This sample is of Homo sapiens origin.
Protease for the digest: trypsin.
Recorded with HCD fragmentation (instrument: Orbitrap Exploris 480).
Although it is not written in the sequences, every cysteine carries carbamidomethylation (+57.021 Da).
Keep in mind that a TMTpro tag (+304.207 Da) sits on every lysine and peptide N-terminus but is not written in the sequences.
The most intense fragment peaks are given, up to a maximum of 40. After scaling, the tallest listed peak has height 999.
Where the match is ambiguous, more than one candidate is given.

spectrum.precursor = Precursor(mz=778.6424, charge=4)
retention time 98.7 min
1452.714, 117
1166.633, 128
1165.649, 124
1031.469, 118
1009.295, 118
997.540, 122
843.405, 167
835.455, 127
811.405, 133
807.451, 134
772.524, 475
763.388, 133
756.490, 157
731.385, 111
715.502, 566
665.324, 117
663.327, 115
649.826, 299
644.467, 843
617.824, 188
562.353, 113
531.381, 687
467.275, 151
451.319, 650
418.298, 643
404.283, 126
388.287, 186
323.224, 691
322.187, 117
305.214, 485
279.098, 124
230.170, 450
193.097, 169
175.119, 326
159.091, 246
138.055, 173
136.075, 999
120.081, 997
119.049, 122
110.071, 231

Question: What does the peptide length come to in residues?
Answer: 21 residues long.

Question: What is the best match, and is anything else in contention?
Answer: LLLAGYDDFNCNIWDAM(+15.99)KGDR
Confidence: confident

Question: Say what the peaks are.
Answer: imm F = 120.081; imm Y = 136.075; imm W = 159.091; y1 = 175.119; YD internal = 279.098; intact tag = 305.214; b1 = 418.298; b2 = 531.381; y8-CH4SO++ = 617.824; b3 = 644.467; y8++ = 649.826; b4 = 715.502; y10++ = 763.388; b5 = 772.524; y11-CH4SO++ = 811.405; y11++ = 843.405; y6 = 997.540; y14++ = 1031.469; b8 = 1165.649

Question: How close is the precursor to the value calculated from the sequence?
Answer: The calculated m/z is 778.6435, so the error is -1.5 ppm.

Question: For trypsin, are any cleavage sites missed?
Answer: The peptide has 1, after K18.

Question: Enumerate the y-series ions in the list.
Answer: y1, y6, y8, y10, y11 and y14.